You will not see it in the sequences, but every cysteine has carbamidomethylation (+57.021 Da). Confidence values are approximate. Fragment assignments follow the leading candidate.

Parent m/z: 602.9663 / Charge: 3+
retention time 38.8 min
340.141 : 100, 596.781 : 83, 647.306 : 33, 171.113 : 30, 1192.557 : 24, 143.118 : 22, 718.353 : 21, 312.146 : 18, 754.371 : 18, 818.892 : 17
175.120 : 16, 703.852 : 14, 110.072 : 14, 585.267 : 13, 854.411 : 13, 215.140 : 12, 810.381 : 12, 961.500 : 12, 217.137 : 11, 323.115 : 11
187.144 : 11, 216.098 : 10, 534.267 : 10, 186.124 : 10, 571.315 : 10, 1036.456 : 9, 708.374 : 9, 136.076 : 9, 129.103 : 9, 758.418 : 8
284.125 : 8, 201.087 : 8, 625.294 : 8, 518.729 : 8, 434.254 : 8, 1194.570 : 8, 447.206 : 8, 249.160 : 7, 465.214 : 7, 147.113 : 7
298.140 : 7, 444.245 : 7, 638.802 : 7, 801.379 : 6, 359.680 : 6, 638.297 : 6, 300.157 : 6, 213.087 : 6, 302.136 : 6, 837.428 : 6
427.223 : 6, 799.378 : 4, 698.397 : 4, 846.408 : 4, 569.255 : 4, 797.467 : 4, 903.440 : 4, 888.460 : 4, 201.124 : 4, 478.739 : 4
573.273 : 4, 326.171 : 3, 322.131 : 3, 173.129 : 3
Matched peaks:
  596.781 y9²⁺
  647.306 y10²⁺
  171.113 b2
  1192.557 y9
  143.118 a2
  754.371 y12²⁺
  818.892 y13²⁺
  175.120 y1
  703.852 y11²⁺
  110.072 imm H
  854.411 y14²⁺
  215.140 int(TL)
  810.381 y13-NH3²⁺
  187.144 int(TL-CO)
  571.315 y4
  708.374 y5
  284.125 int(AET-H2O)
  201.087 int(AE)
  434.254 y3
  638.802 y10-H2O²⁺ 13C
  638.297 y10-H2O²⁺
  300.157 b3
  302.136 int(AET)
Candidate: VAETLTPEEEHHMKR, 99%
Elemental formula: C76H123N23O26S; Error: +2.2 ppm; Measured neutral mass: 1805.877 Da; Residues whose order the peaks leave open: P7-E10, M13-K14

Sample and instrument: Source species: Homo sapiens. Precursors were fragmented using HCD.